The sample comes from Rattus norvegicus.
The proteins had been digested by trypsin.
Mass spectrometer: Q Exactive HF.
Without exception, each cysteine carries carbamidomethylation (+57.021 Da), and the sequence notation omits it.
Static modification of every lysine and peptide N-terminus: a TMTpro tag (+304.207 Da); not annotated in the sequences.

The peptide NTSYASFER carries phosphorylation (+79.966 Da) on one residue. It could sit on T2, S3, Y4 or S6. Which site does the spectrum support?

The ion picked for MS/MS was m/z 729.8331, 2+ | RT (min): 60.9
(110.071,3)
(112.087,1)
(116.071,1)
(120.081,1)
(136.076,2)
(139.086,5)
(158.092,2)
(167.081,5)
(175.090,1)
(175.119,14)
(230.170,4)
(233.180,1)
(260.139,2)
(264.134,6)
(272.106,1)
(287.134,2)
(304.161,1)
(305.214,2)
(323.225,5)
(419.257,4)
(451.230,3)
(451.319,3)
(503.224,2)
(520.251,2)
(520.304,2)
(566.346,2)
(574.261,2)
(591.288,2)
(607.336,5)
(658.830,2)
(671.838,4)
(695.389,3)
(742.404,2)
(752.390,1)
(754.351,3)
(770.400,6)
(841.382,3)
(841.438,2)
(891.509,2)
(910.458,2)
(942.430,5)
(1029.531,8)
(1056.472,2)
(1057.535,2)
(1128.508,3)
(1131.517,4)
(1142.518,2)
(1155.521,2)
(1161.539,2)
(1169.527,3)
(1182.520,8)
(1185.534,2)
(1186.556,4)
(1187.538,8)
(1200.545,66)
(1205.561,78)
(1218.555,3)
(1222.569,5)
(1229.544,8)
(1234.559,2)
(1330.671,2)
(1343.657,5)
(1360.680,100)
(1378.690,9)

It is S6, and not Y4, that fits b4 at 770.400 and b5 at 841.438. With the modification on S6 there is a fit to b3 at 607.336, b4 at 770.400 and b5 at 841.438; with it on S3 there is not. b3 at 607.336, b4 at 770.400 and b5 at 841.438 can be explained by S6 but not by T2. Localized to S6: NTSYAS[+79.9663]FER.

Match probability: 99%
Peak assignments: 112.087: immonium R-NH3 | 120.081: immonium F | 136.076: immonium Y | 158.092: y1-NH3 | 175.119: y1 | 287.134: y2-NH3 | 304.161: y2 | 305.214: tag ion | 419.257: b1 | 451.230: y3 | 520.251: y4-H3PO4 | 520.304: b2 | 591.288: y5-H3PO4 | 607.336: b3 | 742.404: a4 | 752.390: b4-H2O | 754.351: y6-H3PO4 | 770.400: b4 | 841.382: y7-H3PO4 | 841.438: b5 | 910.458: b6-H3PO4 | 942.430: y8-H3PO4 | 1057.535: b7-H3PO4